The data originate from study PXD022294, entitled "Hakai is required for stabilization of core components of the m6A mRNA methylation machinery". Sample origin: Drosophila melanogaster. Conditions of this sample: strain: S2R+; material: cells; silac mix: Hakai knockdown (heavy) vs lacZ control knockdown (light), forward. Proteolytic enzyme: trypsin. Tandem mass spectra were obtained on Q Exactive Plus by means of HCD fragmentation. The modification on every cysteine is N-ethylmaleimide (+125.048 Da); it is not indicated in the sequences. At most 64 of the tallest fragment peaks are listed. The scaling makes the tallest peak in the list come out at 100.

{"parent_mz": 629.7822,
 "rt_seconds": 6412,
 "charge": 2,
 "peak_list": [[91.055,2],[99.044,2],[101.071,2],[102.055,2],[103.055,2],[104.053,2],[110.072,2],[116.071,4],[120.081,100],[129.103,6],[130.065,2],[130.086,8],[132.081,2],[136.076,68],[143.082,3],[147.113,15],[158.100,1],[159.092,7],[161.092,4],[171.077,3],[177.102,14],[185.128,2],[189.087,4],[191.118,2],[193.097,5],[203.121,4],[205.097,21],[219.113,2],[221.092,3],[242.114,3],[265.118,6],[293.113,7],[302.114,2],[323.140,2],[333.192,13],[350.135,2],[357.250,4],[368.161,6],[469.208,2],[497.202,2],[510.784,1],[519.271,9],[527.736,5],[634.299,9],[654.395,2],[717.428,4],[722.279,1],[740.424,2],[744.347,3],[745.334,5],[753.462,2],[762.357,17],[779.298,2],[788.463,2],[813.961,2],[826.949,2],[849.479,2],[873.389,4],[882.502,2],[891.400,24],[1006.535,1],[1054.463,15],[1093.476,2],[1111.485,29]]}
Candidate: FGYEQDWWK
Posterior probability: 99%
PTMs: none; Molecular formula: C62H75N13O16; Theoretical neutral mass: 1257.5455 Da; Mass error: +3.5 ppm; Share of listed intensity explained: 85%; Bond coverage: 8 of 8; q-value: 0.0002; Species: Drosophila melanogaster; Measured neutral mass: 1257.550 Da; Stretches of unproven order: none
Peak annotations: 120.08: imm(F) | 136.08: imm(Y) | 1111.49: y8 | 891.40: y6 | 205.10: b2 | 762.36: y5 | 147.11: y1 | 1054.46: y7 | 177.10: a2 | 333.19: y2 | 634.30: y4 | 519.27: y3 | 130.09: y1-NH3 | 293.11: internal-YE | 159.09: imm(W) | 368.16: b3 | 129.10: y1-H2O | 265.12: internal-YE-CO | 193.10: internal-GY-CO | 745.33: y5-NH3 | 527.74: y7²⁺ | 873.39: y6-H2O | 221.09: internal-GY | 744.35: y5-H2O | 497.20: b4 | 1093.48: y8-H2O | 101.07: imm(Q) | 102.06: imm(E) | 469.21: a4 | 350.14: internal-GYE | 302.11: internal-DW | 722.28: b6-H2O